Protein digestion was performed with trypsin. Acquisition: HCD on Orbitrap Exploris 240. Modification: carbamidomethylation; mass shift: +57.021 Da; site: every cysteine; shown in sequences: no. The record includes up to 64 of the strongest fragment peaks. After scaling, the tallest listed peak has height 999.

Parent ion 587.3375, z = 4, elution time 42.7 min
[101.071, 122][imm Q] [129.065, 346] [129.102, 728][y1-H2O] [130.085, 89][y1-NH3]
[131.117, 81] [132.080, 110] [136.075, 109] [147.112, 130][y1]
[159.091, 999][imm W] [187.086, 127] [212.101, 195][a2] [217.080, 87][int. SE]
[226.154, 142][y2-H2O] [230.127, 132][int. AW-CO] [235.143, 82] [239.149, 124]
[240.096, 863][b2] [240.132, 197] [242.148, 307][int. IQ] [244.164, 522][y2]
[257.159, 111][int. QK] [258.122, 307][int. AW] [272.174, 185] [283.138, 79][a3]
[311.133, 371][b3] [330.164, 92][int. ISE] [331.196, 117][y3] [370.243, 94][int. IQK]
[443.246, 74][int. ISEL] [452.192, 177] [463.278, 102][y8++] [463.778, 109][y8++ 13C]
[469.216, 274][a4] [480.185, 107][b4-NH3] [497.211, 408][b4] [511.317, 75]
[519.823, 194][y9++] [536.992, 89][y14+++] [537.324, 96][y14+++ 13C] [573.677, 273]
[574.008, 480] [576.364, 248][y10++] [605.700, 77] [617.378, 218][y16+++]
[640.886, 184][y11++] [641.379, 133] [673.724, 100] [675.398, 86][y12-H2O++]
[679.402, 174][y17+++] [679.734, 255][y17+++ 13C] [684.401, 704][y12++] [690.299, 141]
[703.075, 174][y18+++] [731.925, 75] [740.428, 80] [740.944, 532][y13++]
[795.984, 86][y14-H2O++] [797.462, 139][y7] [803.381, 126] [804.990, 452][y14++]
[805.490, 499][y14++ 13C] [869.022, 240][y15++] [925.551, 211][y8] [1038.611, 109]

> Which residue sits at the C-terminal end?
Lysine [K].

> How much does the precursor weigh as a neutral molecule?
That works out to 2345.321 Da: (m/z − 1.00728) × 4.

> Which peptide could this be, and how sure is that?
1) [Gln->pyro-Glu]-QQAWIQKISELIKRPNVSPK - 0.99